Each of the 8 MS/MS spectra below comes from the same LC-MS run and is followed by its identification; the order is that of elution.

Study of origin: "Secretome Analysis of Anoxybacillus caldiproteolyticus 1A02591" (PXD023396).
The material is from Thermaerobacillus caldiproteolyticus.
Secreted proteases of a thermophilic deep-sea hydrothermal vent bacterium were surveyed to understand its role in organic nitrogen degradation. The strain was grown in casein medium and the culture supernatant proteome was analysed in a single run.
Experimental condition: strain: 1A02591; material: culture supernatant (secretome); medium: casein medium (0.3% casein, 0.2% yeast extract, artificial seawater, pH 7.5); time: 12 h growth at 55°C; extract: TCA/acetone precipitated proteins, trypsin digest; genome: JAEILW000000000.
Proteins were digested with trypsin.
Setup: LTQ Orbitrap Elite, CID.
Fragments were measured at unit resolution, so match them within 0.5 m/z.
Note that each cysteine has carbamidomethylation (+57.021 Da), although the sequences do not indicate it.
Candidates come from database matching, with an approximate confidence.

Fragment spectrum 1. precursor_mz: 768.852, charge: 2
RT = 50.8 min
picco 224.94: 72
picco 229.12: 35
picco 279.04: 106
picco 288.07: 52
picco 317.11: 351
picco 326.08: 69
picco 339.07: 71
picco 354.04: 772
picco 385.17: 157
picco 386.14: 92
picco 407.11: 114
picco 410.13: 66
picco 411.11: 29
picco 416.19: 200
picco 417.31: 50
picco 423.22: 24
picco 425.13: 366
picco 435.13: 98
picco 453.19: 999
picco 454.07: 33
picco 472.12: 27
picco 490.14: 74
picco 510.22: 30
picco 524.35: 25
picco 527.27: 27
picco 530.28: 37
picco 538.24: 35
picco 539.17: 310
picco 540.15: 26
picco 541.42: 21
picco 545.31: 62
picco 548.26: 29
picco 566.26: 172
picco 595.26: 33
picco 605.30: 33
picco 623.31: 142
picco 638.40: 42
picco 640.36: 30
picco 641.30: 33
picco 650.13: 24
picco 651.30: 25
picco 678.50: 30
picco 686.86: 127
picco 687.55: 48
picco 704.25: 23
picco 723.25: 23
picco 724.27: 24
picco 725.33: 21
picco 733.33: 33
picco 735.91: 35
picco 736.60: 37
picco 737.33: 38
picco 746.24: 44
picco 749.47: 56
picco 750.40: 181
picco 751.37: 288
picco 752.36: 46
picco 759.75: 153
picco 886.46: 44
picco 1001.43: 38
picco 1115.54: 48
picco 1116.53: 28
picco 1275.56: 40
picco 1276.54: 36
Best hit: YPCNDNNQIELR selected as M+1 (90%)
Elemental formula: C63H98N20O23S | Monoisotopic mass: 1534.6834 Da | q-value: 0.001 | Stretches of unproven order: N6-Q8, I9-E10, L11-R12
Interpreted peaks:
- 686.86: y11^2
- 288.07: y2
- 1115.54: y9
- 886.46: y7
- 746.24: b6-18
- 638.40: y10^2
- 1275.56: y10
- 1001.43: y8
- 530.28: y4
- 1276.54: y10 M+1
- 641.30: y5-17
- 640.36: y5-18
- 1116.53: y9 M+1
- 650.13: b5

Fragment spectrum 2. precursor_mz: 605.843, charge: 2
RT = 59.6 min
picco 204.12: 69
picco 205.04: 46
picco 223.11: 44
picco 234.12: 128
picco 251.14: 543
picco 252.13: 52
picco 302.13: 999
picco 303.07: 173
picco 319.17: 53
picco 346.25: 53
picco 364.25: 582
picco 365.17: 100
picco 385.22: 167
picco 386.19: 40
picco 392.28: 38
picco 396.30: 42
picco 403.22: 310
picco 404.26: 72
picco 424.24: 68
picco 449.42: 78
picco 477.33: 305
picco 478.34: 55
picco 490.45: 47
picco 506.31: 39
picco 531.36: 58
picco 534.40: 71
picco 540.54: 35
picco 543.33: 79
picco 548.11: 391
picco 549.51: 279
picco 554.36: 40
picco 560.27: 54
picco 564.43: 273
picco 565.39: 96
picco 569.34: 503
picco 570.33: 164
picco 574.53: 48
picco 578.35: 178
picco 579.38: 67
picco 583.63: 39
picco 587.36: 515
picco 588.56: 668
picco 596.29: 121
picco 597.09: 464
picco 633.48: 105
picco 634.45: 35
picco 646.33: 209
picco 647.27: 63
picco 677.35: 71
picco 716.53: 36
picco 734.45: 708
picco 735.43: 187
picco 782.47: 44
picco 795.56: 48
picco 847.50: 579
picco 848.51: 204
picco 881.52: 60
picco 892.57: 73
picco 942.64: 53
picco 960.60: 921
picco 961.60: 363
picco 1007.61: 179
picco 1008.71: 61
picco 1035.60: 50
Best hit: LHLIGVTGTN[+0.9840]GK (98%)
Elemental formula: C53H91N15O17 | Monoisotopic mass: 1209.6717 Da | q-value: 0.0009 | Stretches of unproven order: T7-T9, G11-K12
Interpreted peaks:
- 960.60: y10
- 734.45: y8
- 364.25: b3
- 847.50: y9
- 251.14: b2
- 597.09: precursor-18^2
- 961.60: y10 M+1
- 403.22: y4-17
- 477.33: y5 or b4
- 549.51: y11^2
- 848.51: y9 M+1
- 735.43: y8 M+1
- 1007.61: b10
- 578.35: y6
- 633.48: b6
- 365.17: b3 M+1
- 449.42: a4
- 892.57: b9
- 404.26: y4-17 M+1
- 677.35: y7
- 534.40: b5
- 204.12: y2
- 424.24: y9^2
- 579.38: y6 M+1
- 1008.71: b10 M+1
- 560.27: y6-18
- 319.17: y3
- 346.25: b3-18
- 942.64: y10-18
- 223.11: a2
- 506.31: a5
- 716.53: b7-18
- 634.45: b6 M+1

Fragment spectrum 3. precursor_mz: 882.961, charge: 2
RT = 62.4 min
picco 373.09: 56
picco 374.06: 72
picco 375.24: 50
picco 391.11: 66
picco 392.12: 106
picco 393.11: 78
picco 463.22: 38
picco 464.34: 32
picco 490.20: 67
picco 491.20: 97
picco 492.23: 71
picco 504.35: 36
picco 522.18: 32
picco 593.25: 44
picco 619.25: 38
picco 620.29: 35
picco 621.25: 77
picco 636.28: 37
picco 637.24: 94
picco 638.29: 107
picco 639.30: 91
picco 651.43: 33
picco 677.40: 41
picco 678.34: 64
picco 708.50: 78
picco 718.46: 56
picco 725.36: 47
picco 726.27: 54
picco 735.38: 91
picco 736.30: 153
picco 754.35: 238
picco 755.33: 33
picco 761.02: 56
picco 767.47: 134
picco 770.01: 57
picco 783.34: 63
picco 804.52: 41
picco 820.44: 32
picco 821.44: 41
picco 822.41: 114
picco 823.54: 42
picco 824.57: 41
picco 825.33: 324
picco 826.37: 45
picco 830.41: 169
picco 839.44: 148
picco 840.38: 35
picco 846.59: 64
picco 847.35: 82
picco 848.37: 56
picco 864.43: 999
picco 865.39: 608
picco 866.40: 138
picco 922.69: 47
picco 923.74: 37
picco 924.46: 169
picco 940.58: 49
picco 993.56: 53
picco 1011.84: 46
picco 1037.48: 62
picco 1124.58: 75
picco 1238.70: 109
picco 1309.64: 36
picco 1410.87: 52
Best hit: ILQTANSLVAN[+0.9840]GGTNYK (95%)
Elemental formula: C76H125N21O27 | Monoisotopic mass: 1763.9054 Da | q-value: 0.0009 | Stretches of unproven order: Q3-T4, G12-K17
Interpreted peaks:
- 825.33: y8
- 754.35: y7
- 924.46: y9
- 736.30: y7-18
- 1238.70: y12
- 639.30: y6
- 621.25: y6-18
- 1124.58: y11
- 1037.48: y10
- 770.01: y15^2
- 993.56: b10-18
- 940.58: b9
- 922.69: b9-18
- 826.37: y8 M+1
- 1309.64: y13
- 755.33: y7 M+1

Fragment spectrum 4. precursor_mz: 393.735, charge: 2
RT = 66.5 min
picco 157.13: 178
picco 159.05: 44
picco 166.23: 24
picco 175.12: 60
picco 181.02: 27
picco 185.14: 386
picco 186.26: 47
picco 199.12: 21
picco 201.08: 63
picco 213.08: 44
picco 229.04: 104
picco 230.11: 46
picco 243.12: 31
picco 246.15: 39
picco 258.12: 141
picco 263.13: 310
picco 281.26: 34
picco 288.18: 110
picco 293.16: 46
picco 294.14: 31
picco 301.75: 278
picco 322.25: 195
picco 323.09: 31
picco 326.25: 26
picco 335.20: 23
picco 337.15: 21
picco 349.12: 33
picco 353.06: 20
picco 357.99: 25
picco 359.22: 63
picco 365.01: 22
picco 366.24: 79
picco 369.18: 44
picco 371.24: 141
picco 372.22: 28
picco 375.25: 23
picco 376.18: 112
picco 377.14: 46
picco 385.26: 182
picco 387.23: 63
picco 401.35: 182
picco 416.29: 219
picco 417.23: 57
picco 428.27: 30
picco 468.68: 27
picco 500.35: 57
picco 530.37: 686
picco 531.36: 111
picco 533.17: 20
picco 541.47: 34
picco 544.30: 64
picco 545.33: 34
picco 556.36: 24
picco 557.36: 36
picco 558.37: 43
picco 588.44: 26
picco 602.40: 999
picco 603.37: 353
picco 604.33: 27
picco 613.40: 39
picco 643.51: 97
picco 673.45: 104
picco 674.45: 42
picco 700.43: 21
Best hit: IAWGIAR (99%)
Elemental formula: C37H59N11O8 | Monoisotopic mass: 785.4548 Da | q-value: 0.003 | Peptide ends: one end was not made by the enzyme | Stretches of unproven order: none
Interpreted peaks:
- 602.40: y5
- 185.14: b2
- 603.37: y5 M+1
- 301.75: y5^2
- 416.29: y4
- 157.13: a2 or y1-18
- 371.24: b3
- 673.45: y6
- 359.22: y3
- 175.12: y1
- 417.23: y4 M+1
- 159.05: imm(W)
- 674.45: y6 M+1
- 246.15: y2
- 541.47: b5
- 428.27: b4
- 372.22: b3 M+1

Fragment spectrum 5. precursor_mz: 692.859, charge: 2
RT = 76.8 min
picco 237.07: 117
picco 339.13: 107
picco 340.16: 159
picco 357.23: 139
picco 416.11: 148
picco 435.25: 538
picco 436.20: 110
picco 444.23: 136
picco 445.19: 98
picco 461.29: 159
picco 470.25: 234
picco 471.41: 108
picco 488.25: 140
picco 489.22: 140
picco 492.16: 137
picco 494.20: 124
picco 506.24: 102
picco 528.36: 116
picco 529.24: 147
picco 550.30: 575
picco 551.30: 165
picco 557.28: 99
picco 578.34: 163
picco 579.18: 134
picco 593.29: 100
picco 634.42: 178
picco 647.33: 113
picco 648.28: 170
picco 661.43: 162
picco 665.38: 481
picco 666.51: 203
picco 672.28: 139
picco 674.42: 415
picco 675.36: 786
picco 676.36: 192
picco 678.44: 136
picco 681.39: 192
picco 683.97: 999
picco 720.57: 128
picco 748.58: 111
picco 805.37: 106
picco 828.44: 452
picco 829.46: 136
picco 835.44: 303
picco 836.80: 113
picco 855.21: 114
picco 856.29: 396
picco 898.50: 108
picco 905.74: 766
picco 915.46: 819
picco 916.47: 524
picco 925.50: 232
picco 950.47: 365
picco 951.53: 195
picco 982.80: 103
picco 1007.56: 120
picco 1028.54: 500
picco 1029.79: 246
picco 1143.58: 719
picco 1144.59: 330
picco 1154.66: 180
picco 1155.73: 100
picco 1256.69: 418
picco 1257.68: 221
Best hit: KLDISYN[+0.9840]DFIR (99%)
Elemental formula: C63H97N15O20 | Monoisotopic mass: 1383.7034 Da | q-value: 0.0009 | Stretches of unproven order: F9-R11
Interpreted peaks:
- 683.97: precursor-18^2
- 915.46: y7
- 1143.58: y9
- 550.30: y4
- 435.25: y3
- 916.47: y7 M+1
- 1028.54: y8
- 665.38: y5
- 828.44: y6
- 1256.69: y10
- 950.47: b8
- 1144.59: y9 M+1
- 835.44: b7
- 470.25: b4
- 1257.68: y10 M+1
- 666.51: y5 M+1
- 951.53: b8 M+1
- 551.30: y4 M+1
- 340.16: b3-17
- 357.23: b3
- 829.46: y6 M+1
- 720.57: b6
- 647.33: y5-18
- 436.20: y3 M+1
- 557.28: b5

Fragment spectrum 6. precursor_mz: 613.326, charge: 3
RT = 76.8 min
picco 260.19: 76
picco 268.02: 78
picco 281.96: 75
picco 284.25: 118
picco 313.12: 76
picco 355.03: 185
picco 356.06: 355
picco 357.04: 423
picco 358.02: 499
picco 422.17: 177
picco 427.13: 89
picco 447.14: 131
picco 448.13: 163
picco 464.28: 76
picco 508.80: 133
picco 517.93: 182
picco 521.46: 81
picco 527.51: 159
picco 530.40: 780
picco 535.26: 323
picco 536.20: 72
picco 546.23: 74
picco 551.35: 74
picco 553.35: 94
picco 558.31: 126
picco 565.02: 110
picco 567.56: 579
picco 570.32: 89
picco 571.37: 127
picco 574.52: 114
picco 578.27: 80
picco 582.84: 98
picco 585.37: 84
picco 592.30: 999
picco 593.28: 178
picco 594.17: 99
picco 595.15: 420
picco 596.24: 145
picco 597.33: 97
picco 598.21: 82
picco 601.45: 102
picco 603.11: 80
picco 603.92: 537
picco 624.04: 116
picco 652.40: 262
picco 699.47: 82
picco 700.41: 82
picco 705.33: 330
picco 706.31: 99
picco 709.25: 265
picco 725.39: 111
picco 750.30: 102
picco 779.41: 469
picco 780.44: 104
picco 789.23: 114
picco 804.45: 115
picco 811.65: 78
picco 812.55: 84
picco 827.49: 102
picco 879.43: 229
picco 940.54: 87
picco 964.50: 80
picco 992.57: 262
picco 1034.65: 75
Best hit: VHIAN[+0.9840]SGVPSAVIGICSR (85%)
Elemental formula: C78H132N24O25S | Monoisotopic mass: 1836.9516 Da | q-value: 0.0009 | Stretches of unproven order: V1-V8, P9-A11, S17-R18
Interpreted peaks:
- 592.30: y5
- 530.40: y10^2
- 567.56: b12^2
- 779.41: b8
- 705.33: y6
- 535.26: y4
- 709.25: y14^2 or b15^2
- 517.93: b11^2
- 593.28: y5 M+1
- 422.17: y3
- 508.80: b11-18^2
- 558.31: b12-18^2
- 624.04: b13^2
- 804.45: y7
- 789.23: b16^2
- 780.44: b8 M+1
- 706.31: y6 M+1
- 1034.65: b11

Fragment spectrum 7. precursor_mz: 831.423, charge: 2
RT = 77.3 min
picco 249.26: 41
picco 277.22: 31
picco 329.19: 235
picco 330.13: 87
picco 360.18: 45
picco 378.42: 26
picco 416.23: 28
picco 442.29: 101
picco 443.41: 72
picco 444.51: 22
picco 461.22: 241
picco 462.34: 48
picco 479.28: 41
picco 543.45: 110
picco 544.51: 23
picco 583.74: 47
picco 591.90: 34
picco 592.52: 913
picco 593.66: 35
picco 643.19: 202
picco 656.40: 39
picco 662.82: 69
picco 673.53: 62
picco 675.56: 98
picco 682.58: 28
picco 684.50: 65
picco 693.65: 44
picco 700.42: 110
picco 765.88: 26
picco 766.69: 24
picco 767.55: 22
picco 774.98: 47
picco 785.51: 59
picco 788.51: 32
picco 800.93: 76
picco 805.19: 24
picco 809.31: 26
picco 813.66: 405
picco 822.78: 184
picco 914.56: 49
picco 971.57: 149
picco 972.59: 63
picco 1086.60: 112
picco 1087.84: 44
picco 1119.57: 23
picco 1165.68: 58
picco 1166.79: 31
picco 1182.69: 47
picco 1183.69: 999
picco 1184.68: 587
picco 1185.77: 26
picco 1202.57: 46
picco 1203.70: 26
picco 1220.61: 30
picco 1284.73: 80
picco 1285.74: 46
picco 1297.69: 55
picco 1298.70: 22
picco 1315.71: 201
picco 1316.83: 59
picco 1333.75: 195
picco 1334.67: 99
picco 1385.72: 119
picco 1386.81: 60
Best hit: IYTTPN[+0.9840]GEELTLPGR (98%)
Elemental formula: C73H116N18O26 | Monoisotopic mass: 1660.8308 Da | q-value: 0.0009 | Stretches of unproven order: P13-R15
Interpreted peaks:
- 1183.69: y11
- 592.52: y11^2
- 1184.68: y11 M+1
- 461.22: b4-18
- 329.19: y3
- 643.19: y12^2
- 1315.71: b12-18
- 1333.75: b12
- 822.78: precursor-18^2
- 971.57: y9
- 1385.72: y13
- 1086.60: y10
- 543.45: y5
- 442.29: y4
- 1334.67: b12 M+1
- 1284.73: y12
- 972.59: y9 M+1
- 1386.81: y13 M+1
- 785.51: y7
- 1316.83: b12-18 M+1
- 1165.68: y11-18
- 914.56: y8
- 462.34: b4-18 M+1
- 774.98: y14^2
- 1285.74: y12 M+1
- 1202.57: b11-18
- 360.18: b3-18
- 249.26: a2
- 479.28: b4
- 656.40: y6
- 1166.79: y11-18 M+1
- 277.22: b2
- 1220.61: b11
- 544.51: y5 M+1
- 1119.57: b10

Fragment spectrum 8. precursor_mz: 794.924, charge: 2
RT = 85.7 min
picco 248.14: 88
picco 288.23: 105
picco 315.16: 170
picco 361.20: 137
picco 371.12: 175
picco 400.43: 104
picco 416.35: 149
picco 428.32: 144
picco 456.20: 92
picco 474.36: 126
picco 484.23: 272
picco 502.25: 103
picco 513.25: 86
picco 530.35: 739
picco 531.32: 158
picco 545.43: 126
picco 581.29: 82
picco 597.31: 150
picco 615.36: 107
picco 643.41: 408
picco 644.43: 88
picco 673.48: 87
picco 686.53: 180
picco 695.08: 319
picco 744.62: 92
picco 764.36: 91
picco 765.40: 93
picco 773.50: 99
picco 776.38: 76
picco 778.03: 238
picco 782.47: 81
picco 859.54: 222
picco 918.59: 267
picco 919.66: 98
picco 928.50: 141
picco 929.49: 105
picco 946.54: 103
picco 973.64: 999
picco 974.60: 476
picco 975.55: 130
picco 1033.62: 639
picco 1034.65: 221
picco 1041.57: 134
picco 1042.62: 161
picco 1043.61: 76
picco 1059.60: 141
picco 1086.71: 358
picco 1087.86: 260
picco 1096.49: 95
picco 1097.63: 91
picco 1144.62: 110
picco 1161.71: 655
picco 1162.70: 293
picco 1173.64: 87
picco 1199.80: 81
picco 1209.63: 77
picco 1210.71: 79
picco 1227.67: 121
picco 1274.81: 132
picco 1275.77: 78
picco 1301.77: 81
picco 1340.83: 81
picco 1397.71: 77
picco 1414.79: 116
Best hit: SINIQDQFLNQLR (99%)
Elemental formula: C69H113N21O22 | Monoisotopic mass: 1587.8369 Da | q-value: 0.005 | Peptide ends: one end was not made by the enzyme | Stretches of unproven order: S1-I2, Q7-F8
Interpreted peaks:
- 530.35: y4
- 1161.71: y9
- 1033.62: y8
- 643.41: y5
- 695.08: y11^2
- 1162.70: y9 M+1
- 918.59: y7
- 1034.65: y8 M+1
- 315.16: b3
- 1042.62: b9-17
- 531.32: y4 M+1
- 416.35: y3
- 428.32: b4
- 928.50: b8-18
- 1059.60: b9
- 1041.57: b9-18
- 1274.81: y10
- 1414.79: b12
- 1144.62: y9-17
- 288.23: y2
- 946.54: b8
- 773.50: y6-17
- 919.66: y7 M+1
- 644.43: y5 M+1
- 1173.64: b10
- 581.29: y9^2
- 1301.77: b11
- 782.47: b7-17
- 1275.77: y10 M+1
- 1397.71: b12-17
- 1043.61: b9-17 M+1